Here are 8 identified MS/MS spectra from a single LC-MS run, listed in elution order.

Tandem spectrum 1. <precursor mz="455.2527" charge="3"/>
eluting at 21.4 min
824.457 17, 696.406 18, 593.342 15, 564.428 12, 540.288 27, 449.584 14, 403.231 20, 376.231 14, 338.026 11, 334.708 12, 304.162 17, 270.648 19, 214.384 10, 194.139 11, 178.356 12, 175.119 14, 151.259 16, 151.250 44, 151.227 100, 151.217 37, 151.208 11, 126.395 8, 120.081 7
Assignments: 175.119 = y1 +R, 304.162 = y2 +E, 403.231 = y3 +V, 540.288 = y4 +H, 270.648 = y4(2+), 696.406 = b6, 824.457 = b7 +Q
Sequences that fit: {"PSRELLQHVER": "99%"}
Elemental formula: C58H98N20O18
Precursor mass error: -0.4 ppm
Share of listed intensity explained: 28%
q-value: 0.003
Stretches of unproven order: P1-L6

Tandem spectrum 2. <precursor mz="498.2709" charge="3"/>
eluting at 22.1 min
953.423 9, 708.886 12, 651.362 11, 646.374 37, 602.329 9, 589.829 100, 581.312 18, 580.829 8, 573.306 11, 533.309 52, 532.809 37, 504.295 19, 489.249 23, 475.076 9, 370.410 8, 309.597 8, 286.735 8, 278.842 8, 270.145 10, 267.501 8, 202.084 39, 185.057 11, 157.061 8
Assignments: 504.295 = y9(2+), 532.809 = y10(2+) +G, 589.829 = y11(2+) +N, 646.374 = y12(2+) +I, 202.084 = b2 +SN, 580.829 = y11-H2O(2+), 581.312 = y11-NH3(2+), 185.057 = b2-NH3, 489.249 = b10-NH3(2+)
Sequences that fit: {"SNINGPGTPRPLNR": "90%"}
Elemental formula: C62H105N23O20
Precursor mass error: +0.2 ppm
Share of listed intensity explained: 63%
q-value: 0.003
Stretches of unproven order: S1-N2, P6-R14

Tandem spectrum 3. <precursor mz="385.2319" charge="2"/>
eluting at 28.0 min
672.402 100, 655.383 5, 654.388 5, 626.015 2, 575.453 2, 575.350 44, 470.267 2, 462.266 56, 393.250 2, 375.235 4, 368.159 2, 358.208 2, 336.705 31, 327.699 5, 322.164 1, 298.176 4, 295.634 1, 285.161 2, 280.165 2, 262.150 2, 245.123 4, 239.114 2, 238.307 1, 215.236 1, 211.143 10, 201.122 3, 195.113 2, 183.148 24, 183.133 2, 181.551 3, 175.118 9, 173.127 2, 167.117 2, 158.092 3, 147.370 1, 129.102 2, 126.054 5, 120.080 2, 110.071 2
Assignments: 175.118 = y1 +R, 262.150 = y2 +S, 375.235 = y3 +L, 462.266 = y4 +S, 575.350 = y5 +L, 672.402 = y6 +P, 336.705 = y6(2+), 195.113 = b2 +PP, 158.092 = y1-NH3, 245.123 = y2-NH3, 358.208 = y3-NH3, 654.388 = y6-H2O, 327.699 = y6-H2O(2+), 167.117 = a2, 173.127 = internal LS-CO, 183.148 = internal PL-CO, 201.122 = internal LS, 211.143 = internal PL, 280.165 = internal PLS-H2O, 298.176 = internal PLS
Sequences that fit: {"PPLSLSR": "99%"}
Elemental formula: C34H60N10O10
Precursor mass error: -0.2 ppm
Share of listed intensity explained: 89%
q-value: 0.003
Stretches of unproven order: none

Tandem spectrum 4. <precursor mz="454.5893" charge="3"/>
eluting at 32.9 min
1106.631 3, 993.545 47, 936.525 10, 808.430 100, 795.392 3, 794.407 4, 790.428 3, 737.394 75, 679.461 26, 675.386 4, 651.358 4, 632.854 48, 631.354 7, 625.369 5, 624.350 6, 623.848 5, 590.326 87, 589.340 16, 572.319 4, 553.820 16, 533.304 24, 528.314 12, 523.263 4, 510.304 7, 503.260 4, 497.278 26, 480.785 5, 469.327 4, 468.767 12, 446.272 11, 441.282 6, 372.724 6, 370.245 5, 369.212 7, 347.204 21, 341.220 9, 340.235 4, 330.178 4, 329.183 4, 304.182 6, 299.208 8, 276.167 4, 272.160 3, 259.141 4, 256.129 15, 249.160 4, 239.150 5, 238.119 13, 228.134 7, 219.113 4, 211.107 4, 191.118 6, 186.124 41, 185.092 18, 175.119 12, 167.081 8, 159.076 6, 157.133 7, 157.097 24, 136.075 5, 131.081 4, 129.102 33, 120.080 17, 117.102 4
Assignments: 175.119 = y1 +R, 276.167 = y2 +T, 347.204 = y3 +A, 446.272 = y4 +V, 533.304 = y5 +S, 590.326 = y6 +G, 737.394 = y7 +F, 808.430 = y8 +A, 936.525 = y9 +K, 468.767 = y9(2+), 993.545 = y10 +G, 497.278 = y10(2+), 1106.631 = y11 +I, 553.820 = y11(2+), 589.340 = y12(2+) +A, 632.854 = y13(2+) +S, 185.092 = b2 +PS, 256.129 = b3 +A, 369.212 = b4 +I, 625.369 = b7 +GKA, 259.141 = y2-NH3, 330.178 = y3-NH3, 572.319 = y6-H2O, 790.428 = y8-H2O, 623.848 = y13-H2O(2+), 167.081 = b2-H2O, 238.119 = b3-H2O, 304.182 = b7-H2O(2+), 157.097 = a2, 228.134 = a3, 341.220 = a4, 131.081 = internal SA-CO, 159.076 = internal SA, 186.124 = internal GK, 191.118 = internal AF-CO, 219.113 = internal AF, 272.160 = internal SAI, 299.208 = internal IGK, 329.183 = internal SAIG, 370.245 = internal AIGK, 120.080 = imm F, 624.350 = y13-H2O(2+) M+1
Sequences that fit: {"PSAIGKAFGSVATR": "99%"}
Elemental formula: C60H100N18O18
Precursor mass error: -0.2 ppm
Share of listed intensity explained: 82%
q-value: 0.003
Stretches of unproven order: none

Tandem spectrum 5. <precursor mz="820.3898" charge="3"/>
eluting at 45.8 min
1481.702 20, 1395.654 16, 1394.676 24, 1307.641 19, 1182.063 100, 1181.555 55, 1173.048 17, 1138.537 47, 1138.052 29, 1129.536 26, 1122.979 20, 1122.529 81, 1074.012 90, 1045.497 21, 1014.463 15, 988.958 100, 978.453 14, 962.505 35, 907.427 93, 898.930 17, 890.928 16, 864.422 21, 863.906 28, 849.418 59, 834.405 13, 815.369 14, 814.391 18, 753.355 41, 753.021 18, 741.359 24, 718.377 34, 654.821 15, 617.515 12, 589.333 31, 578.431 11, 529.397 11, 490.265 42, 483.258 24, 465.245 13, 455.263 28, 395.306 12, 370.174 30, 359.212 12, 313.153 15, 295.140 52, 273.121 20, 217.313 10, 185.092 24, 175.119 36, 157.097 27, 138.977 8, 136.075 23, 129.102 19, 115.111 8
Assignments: 175.119 = y1 +R, 490.265 = y4 +TVD, 589.333 = y5 +V, 718.377 = y6 +E, 849.418 = y7 +M, 962.505 = y8 +L, 1122.529 = y9 +C[Carbamidomethyl], 1307.641 = y11 +GK, 1394.676 = y12 +S, 1481.702 = y13 +S, 741.359 = y13(2+), 863.906 = y16(2+) +SSA, 988.958 = y18(2+) +YS, 1045.497 = y19(2+) +L, 1074.012 = y20(2+) +G, 1138.052 = y21(2+) +Q, 1181.555 = y22(2+) +S, 185.092 = b2 +PS, 313.153 = b3 +Q, 370.174 = b4 +G, 483.258 = b5 +L, 907.427 = b9, 978.453 = b10 +A, 273.121 = y2-NH3, 1129.536 = y21-NH3(2+), 1173.048 = y22-NH3(2+), 295.140 = b3-H2O, 465.245 = b5-H2O, 157.097 = a2, 455.263 = a5, 814.391 = precursor-H2O(3+), 136.075 = imm Y, 1182.063 = y22(2+) M+1
Sequences that fit: {"PSQGLYSSSASSGKC[Carbamidomethyl]LMEVTVDR": "99%"}
Elemental formula: C101H167N29O38S2
Precursor mass error: +0.3 ppm
Share of listed intensity explained: 78%
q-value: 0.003
Stretches of unproven order: Y6-S7, G13-K14, T20-D22

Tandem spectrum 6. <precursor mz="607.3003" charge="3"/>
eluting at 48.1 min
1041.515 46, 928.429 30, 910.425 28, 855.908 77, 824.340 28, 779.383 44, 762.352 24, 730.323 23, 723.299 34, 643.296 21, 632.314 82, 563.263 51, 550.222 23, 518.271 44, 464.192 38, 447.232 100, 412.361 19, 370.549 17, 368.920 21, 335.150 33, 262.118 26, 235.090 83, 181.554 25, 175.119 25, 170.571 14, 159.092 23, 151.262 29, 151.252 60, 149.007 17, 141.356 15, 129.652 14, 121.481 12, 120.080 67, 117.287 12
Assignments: 175.119 = y1 +R, 447.232 = y4 +GTN, 518.271 = y5 +A, 632.314 = y6 +N, 779.383 = y7 +F, 643.296 = b5, 730.323 = b6 +S, 928.429 = b8 +PT, 1041.515 = b9 +L, 762.352 = y7-NH3, 910.425 = b8-H2O, 262.118 = internal FN, 120.080 = imm F, 159.092 = imm W
Sequences that fit: {"WFTHASPTLFNAGTNR": "99%"}
Elemental formula: C83H118N24O23
Precursor mass error: -0.6 ppm
Share of listed intensity explained: 48%
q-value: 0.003
Stretches of unproven order: W1-A5, P7-T8, G13-N15

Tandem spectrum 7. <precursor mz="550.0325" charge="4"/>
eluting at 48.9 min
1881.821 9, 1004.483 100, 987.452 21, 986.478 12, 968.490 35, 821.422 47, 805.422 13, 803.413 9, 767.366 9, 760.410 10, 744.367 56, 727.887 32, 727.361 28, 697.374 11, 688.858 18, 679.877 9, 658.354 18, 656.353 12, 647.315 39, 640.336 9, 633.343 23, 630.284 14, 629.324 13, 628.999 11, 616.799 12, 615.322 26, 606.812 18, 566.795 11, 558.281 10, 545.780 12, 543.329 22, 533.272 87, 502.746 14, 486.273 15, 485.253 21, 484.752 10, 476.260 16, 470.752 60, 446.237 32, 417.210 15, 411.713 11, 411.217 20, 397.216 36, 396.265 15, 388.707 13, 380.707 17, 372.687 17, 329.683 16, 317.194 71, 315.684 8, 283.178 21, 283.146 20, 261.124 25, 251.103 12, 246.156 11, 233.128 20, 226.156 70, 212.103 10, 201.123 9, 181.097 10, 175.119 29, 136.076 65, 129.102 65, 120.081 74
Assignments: 175.119 = y1 +R, 246.156 = y2 +A, 317.194 = y3 +A, 446.237 = y4 +E, 533.272 = y5 +S, 647.315 = y6 +N, 744.367 = y7 +P, 372.687 = y7(2+), 1004.483 = y9 +PY, 502.746 = y9(2+), 566.795 = y10(2+) +K, 615.322 = y11(2+) +P, 688.858 = y12(2+) +F, 283.178 = b3 +PGK, 396.265 = b4 +L, 543.329 = b5 +F, 658.354 = b6 +D, 329.683 = b6(2+), 821.422 = b7 +Y, 411.217 = b7(2+), 968.490 = b8 +F, 484.752 = b8(2+), 485.253 = b12(3+), 630.284 = y6-NH3, 986.478 = y9-H2O, 987.452 = y9-NH3, 558.281 = y10-NH3(2+), 606.812 = y11-NH3(2+), 803.413 = b7-H2O, 545.780 = precursor-NH3(4+), 212.103 = internal PN, 226.156 = internal PK, 233.128 = internal PY-CO, 261.124 = internal PY, 486.273 = internal PKPY, 697.374 = internal PKPYPN, 120.081 = imm F, 136.076 = imm Y
Sequences that fit: {"PGKLFDYFPKPYPNSEAAR": "99%"}
Elemental formula: C104H149N25O28
Precursor mass error: +0.2 ppm
Share of listed intensity explained: 70%
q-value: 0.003
Stretches of unproven order: P1-K3, P11-Y12

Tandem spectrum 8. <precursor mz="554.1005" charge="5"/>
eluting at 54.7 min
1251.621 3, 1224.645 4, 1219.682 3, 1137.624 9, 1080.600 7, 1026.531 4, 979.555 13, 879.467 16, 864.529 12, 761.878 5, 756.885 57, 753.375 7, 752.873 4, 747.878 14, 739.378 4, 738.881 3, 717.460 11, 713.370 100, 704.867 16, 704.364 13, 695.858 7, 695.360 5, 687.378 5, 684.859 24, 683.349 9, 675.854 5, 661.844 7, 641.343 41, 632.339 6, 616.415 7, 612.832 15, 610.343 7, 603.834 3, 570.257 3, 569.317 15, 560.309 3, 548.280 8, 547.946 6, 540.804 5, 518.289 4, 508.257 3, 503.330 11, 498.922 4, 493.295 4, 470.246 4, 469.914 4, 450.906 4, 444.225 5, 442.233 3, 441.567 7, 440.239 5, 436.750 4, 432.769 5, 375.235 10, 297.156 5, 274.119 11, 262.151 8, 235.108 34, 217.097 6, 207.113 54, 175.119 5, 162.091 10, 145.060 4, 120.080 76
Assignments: 175.119 = y1 +R, 570.257 = y4 +EEH, 683.349 = y5 +L, 879.467 = y7 +PV, 440.239 = y7(2+), 1026.531 = y8 +F, 661.844 = y11(2+) +PAQ, 441.567 = y11(3+), 235.108 = b2 +FS, 518.289 = b9(2+), 1219.682 = b11 +AL, 610.343 = b11(2+), 687.378 = b13(2+) +PG, 1080.600 = y20-H2O(2+), 217.097 = b2-H2O, 207.113 = a2, 297.156 = internal PAQ, 444.225 = internal PAQF, 120.080 = imm F
Sequences that fit: {"FSPKEHPVLALPGAPAQFPVLEEHR": "90%"}
Elemental formula: C129H196N34O34
Precursor mass error: +0.3 ppm
Share of listed intensity explained: 34%
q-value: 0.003
Stretches of unproven order: F1-S2, P3-L9, A10-L11, P12-G13, P15-Q17, P19-V20, E22-H24

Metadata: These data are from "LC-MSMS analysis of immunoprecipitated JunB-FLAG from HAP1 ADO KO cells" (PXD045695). Organism: Homo sapiens. Conditions of this sample: strain: HAP1; material: cells; genotype: ADO knockout, transfected with JUNB-FLAG plasmid; health: chronic myelogenous leukemia derived cell line; treatment: non-targeting control siRNA; dose: 25 nM siRNA; medium: IMDM; extract: JUNB-FLAG immunoprecipitation (Flag-Trap), Arg-C digest. Fragmentation: HCD; instrument: Orbitrap Eclipse.